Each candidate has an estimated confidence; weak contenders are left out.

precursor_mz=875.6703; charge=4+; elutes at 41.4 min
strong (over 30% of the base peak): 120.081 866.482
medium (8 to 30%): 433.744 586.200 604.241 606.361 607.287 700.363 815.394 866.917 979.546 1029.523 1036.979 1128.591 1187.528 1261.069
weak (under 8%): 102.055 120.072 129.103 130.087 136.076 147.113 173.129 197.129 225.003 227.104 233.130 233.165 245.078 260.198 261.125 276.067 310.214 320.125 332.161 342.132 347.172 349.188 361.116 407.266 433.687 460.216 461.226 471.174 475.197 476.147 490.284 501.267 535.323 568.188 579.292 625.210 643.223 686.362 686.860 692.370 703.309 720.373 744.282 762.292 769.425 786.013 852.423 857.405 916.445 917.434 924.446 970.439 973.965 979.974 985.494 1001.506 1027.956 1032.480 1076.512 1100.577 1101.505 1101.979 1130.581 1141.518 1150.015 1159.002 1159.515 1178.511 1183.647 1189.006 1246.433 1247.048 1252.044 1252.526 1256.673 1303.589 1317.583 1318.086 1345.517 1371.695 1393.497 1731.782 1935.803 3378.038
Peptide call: LSDREVDTIVKDC[+57.0215]AEPEDEDGFIPYAQFLK - 0.99
Molecular formula: C154H235N37O54S | Precursor mass error: +0.6 ppm | Bond coverage: 19 of 29 | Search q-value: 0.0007 | Stretches of unproven order: L1-V6, C13-D18
Fragment annotation: [(102.055, "imm(E)"), (120.081, "imm(F)"), (129.103, "y1-18"), (130.087, "y1-17"), (136.076, "imm(Y)"), (147.113, "y1"), (173.129, "a2"), (227.104, "internal EP"), (233.130, "internal PY-28"), (245.078, "internal ED"), (260.198, "y2"), (261.125, "internal PY"), (276.067, "internal DC[+57.0215]"), (320.125, "internal DGF"), (332.161, "internal PYA"), (342.132, "internal PED"), (347.172, "internal AQF"), (361.116, "internal C[+57.0215]AE"), (407.266, "y3"), (433.744, "y7(2+)"), (460.216, "internal PYAQ"), (471.174, "internal EPED"), (475.197, "internal KDC[+57.0215]A"), (476.147, "internal DC[+57.0215]AE"), (490.284, "y8(2+)"), (535.323, "y4"), (586.200, "internal PEDED"), (606.361, "y5"), (607.287, "internal PYAQF"), (643.223, "internal PEDEDG"), (686.362, "b12(2+)"), (686.860, "b12(2+) M+1"), (700.363, "b6"), (720.373, "internal PYAQFL"), (769.425, "y6"), (815.394, "b7"), (857.405, "b15-18(2+)"), (866.482, "y7"), (916.445, "b8"), (970.439, "b17-18(2+)"), (979.546, "y8"), (1027.956, "b18-18(2+)"), (1029.523, "b9"), (1036.979, "b18(2+)"), (1101.505, "b19(2+)"), (1128.591, "b10"), (1150.015, "b20-18(2+)"), (1159.002, "b20(2+)"), (1178.511, "b21-18(2+)"), (1183.647, "y10"), (1187.528, "b21(2+)"), (1252.044, "b22-18(2+)"), (1252.526, "b22-17(2+)"), (1256.673, "b11"), (1261.069, "b22(2+)"), (1317.583, "b23(2+)"), (1318.086, "b23(2+) M+1"), (1371.695, "b12")]

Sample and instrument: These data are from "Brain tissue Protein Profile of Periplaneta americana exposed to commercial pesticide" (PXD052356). The sample analysed here came from Periplaneta americana. Experimental condition: material: brain tissue; treatment: commercial pesticide (Laxman Rekha). For digestion, trypsin was used. For these measurements the instrument was Q Exactive and fragmentation was done by HCD.